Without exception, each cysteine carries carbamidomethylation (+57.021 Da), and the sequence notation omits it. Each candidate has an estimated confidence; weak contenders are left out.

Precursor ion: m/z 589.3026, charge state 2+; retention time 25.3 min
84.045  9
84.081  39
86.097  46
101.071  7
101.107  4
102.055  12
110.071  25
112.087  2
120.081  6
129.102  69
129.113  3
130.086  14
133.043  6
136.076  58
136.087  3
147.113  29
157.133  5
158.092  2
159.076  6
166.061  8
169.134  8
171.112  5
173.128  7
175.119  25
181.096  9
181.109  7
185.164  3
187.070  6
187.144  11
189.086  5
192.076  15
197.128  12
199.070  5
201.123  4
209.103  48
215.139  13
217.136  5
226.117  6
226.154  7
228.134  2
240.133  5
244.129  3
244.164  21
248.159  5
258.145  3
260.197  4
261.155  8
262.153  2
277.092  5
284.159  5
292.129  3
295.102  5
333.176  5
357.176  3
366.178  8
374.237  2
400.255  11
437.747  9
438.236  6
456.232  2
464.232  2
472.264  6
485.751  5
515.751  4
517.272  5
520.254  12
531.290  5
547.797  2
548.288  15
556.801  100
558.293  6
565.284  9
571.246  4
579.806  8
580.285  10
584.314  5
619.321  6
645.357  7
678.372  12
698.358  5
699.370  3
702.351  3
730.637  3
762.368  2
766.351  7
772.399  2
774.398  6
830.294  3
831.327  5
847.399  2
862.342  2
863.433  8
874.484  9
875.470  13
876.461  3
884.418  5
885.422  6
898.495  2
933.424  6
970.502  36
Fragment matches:
y(1) +K 147.113
y(2) +T 248.159
y(4) +SE 464.232
y(5) +T 565.284
y(6) +L 678.372
y(8) +PV 874.484
y(8)^2 437.747
y(1)-H2O 129.102
y(1)-NH3 130.086
y(9)-H2O^2 472.264
b(2)-H2O 199.070
a(1) 102.055
a(2) 189.086
p-H2O^2 580.285
imm E-H2O 84.045
imm K-NH3 84.081
imm L/I 86.097
imm K 101.107
Peptide: ESSPVLTSETK
Assignment confidence: firm, 98%
Alternatives: none
Mods: none; Precursor mass error: +2.8 ppm; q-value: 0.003; Neutral mass: 1176.591 Da

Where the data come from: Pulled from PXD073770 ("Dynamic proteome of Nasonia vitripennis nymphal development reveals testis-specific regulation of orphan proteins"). Biological source: Nasonia vitripennis. Digestion was done with trypsin. Tandem mass spectra were obtained on Q Exactive HF.